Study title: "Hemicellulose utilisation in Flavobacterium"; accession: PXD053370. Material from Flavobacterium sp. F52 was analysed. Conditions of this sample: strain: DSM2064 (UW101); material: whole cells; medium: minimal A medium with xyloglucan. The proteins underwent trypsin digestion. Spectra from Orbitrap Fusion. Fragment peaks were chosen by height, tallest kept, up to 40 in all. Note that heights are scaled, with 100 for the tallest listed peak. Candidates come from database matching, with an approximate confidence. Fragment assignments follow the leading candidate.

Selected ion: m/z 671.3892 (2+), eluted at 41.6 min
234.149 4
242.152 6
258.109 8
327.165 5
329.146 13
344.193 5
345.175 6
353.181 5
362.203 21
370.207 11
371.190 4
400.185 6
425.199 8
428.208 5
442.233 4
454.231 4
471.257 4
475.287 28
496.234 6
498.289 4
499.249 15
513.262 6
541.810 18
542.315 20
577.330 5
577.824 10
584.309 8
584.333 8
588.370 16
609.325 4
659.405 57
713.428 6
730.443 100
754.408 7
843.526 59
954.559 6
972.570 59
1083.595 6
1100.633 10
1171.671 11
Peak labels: 362.203 is y3+ +QSK | 475.287 is y4+ +I | 588.370 is y5+ +L | 659.405 is y6+ +A | 730.443 is y7+ +A | 843.526 is y8+ +I | 972.570 is y9+ +E | 1100.633 is y10+ +Q | 1171.671 is y11+ +A | 242.152 is b3+ +AVA | 370.207 is b4+ +Q | 499.249 is b5+ +E | 754.408 is b8+ +IAA | 344.193 is y3-H2O+ | 345.175 is y3-NH3+ | 954.559 is y9-H2O+ | 1083.595 is y10-NH3+ | 541.810 is y10-H2O++ | 577.330 is y11-H2O++ | 577.824 is y11-NH3++ | 353.181 is b4-NH3+ | 471.257 is a5+ | 258.109 is internal QE | 329.146 is internal AQE | 371.190 is internal QEI | 542.315 is y10-H2O++ M+1
ID: AVAQEIAALIQSK - confident
PTMs: none; Elemental formula: C59H104N16O19; Precursor error: -1.9 ppm; Measured neutral mass: 1340.764 Da